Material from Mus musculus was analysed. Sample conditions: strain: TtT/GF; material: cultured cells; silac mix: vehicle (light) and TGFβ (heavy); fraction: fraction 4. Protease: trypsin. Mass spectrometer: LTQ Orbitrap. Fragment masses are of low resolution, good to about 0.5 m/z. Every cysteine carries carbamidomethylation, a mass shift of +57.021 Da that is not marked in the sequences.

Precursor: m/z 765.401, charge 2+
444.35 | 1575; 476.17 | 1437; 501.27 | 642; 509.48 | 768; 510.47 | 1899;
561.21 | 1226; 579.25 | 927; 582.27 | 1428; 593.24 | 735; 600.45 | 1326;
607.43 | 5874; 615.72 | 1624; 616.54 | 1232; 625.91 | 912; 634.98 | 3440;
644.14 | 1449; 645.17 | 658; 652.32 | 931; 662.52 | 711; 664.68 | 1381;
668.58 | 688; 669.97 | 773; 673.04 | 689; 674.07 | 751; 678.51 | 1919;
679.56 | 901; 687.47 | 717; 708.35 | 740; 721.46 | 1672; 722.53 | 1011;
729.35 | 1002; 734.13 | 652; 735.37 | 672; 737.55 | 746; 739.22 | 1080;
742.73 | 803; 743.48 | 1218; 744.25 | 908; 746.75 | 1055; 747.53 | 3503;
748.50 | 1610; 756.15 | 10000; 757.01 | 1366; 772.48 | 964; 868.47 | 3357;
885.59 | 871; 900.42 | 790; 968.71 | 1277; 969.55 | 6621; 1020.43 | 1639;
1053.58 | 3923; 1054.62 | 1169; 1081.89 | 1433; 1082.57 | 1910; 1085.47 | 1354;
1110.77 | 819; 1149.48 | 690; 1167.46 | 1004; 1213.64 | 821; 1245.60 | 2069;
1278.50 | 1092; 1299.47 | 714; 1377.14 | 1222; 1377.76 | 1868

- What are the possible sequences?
  1) VGQYLTCVVEEVK(+6) - 99%

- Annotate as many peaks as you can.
  y4 at 510.47 | y6 at 708.35 | y7 at 868.47 | y8 at 969.55 | y9 at 1082.57 | y10 at 1245.60 | y11++ at 687.47 | b5 at 561.21 | b6 at 662.52 | b9 at 1020.43 | b10 at 1149.48 | b11 at 1278.50 | b12 at 1377.76 | precursor-H2O++ at 756.15

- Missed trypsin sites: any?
  No, none.

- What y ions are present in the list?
  y4, y6, y7, y8, y9, y10 and y11.

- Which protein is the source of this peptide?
  Protein RRP5 homolog (Pdcd11, Q6NS46), residues 235 to 247.

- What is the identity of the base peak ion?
  The peak at m/z 756.15 is precursor-H2O++: the whole peptide after loss of water.